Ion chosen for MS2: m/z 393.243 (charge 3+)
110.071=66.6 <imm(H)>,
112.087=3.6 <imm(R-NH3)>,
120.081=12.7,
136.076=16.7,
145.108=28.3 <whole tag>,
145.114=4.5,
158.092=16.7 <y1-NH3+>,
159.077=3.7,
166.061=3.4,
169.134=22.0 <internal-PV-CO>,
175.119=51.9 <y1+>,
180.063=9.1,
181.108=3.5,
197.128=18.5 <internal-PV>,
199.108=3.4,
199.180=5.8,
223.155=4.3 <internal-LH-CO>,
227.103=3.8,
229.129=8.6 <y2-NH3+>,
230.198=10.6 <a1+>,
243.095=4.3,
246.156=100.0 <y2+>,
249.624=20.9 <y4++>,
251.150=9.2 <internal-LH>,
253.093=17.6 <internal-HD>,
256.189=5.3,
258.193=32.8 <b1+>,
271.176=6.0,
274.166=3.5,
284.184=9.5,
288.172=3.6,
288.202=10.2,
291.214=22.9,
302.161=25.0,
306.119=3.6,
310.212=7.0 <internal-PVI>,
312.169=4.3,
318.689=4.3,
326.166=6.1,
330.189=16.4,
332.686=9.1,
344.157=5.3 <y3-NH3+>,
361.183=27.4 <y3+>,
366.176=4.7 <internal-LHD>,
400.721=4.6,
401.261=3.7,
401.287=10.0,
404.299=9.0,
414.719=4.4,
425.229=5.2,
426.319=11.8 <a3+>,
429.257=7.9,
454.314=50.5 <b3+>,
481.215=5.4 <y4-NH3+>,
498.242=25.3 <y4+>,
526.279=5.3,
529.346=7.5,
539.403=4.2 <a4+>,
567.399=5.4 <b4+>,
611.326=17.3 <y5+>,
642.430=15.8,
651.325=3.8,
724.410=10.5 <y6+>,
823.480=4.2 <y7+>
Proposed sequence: (itraq4)-LPVILHDAR
Estimated probability: 0.99
Next best: none found
Chemical formula: C51[13C]3H92N15[15N]O13 | Monoisotopic mass: 1176.7101 Da | Bond coverage: 8 of 8 | Protein: Receptor accessory protein 6 (Reep6, D3YTR1) | Protein's organism: Mus musculus | Measured neutral mass: 1176.707 Da

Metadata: The origin of the sample is Mus musculus. Experimental condition: material: sperm; itraq mix: Cmtm4 knockout and wild type. Proteolysis: trypsin. Analysis was carried out on Q Exactive.